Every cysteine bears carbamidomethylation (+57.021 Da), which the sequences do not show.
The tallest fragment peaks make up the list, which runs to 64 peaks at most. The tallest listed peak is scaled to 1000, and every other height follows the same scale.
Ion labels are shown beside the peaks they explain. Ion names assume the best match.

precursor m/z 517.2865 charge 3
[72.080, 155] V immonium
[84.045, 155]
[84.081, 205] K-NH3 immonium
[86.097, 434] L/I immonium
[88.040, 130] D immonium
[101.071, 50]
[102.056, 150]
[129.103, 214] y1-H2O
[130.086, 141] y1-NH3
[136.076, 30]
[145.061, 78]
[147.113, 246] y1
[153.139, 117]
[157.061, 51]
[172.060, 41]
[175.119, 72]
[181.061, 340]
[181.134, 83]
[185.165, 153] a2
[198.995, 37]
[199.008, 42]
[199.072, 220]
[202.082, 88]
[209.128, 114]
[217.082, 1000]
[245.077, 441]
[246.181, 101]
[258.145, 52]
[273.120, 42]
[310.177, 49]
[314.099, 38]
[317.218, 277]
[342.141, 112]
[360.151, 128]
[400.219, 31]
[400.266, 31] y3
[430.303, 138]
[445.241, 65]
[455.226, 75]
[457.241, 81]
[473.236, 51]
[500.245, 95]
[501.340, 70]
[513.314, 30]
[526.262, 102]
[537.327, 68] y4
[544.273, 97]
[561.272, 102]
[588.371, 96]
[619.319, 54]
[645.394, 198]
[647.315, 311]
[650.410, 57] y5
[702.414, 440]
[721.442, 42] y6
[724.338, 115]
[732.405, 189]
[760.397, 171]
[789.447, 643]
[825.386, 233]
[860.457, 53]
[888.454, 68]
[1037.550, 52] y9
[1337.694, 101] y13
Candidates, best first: {"VLSGGVDSNALHRPK": "confident"}
Mods: none | Error: +0.3 ppm | Cleavages seen: 7 of 14 | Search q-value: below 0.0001 | From protein: Transcription termination factor Rho (rho, A0A0B7H1W5)

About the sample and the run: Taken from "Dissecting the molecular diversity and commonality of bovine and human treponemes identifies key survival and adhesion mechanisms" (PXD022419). The sample: organism: Treponema phagedenis; material: cell pellet. Protein cleavage by trypsin. Acquired on Q Exactive.